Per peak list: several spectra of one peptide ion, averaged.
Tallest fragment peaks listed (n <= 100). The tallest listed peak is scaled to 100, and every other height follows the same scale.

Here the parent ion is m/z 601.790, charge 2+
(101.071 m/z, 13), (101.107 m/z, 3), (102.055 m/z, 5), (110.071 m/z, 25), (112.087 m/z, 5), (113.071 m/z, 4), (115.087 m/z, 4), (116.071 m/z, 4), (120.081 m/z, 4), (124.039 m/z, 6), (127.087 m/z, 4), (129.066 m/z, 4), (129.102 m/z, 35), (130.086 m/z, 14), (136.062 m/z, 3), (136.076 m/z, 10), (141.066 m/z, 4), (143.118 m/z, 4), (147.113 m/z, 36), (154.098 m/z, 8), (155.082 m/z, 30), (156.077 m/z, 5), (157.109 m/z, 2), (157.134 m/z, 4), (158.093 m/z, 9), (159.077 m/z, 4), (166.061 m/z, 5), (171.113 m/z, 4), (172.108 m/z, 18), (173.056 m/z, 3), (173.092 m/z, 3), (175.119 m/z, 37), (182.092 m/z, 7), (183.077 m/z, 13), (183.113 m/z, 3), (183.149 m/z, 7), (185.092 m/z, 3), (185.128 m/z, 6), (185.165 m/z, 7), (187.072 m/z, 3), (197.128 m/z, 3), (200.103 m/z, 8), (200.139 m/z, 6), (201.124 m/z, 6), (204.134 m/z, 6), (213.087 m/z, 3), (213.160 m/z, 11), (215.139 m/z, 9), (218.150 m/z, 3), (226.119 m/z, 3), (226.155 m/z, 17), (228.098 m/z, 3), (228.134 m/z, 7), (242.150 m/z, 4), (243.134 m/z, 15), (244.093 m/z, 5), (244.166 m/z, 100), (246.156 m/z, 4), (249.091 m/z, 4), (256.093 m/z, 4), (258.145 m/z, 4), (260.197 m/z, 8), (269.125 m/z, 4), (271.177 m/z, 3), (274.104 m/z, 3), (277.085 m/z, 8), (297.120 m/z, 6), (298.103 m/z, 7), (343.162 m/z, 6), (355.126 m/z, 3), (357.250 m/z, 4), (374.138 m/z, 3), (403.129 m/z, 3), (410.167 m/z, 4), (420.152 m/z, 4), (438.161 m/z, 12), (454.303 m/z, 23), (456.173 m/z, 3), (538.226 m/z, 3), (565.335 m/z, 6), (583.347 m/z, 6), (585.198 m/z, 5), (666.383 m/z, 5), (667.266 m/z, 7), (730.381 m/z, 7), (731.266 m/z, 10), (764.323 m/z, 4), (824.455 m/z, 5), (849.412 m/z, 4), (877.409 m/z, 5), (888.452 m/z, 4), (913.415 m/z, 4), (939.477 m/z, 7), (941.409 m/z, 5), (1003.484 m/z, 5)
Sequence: QADGTM[Oxidation]EPLPK (near certain, 99%)
Modifications: oxidation on M6; Chemical formula: C50H83N13O19S; Theoretical neutral mass: 1201.5649 Da; Protein: Alanine--tRNA ligase (alaS, P00957); Residues: 222-232; Taxon: Escherichia coli; Order not shown by the fragments: Q1-A2, G4-T5
Peak labels: 147.113: y1, 244.166: y2, 357.250: y3, 454.303: y4, 583.347: y5, 730.381: y6, 888.452: y8, 1003.484: y9, 200.103: b2, 129.102: y1-H2O, 130.086: y1-NH3, 226.155: y2-H2O, 565.335: y5-H2O, 666.383: y6-CH4SO, 824.455: y8-CH4SO, 939.477: y9-CH4SO, 182.092: b2-H2O, 183.077: b2-NH3, 297.120: b3-H2O, 298.103: b3-NH3, 355.126: b4-NH3, 456.173: b5-NH3, 731.266: b7-H2O, 941.409: b9-H2O, 101.071: a1, 172.108: a2, 244.093: int ADG, 256.093: int DGT-H2O, 274.104: int DGT, 374.138: int M[Oxidation]EP, 101.107: immonium K, 102.055: immonium E

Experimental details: This sample is of Escherichia coli origin. Fragmentation: HCD.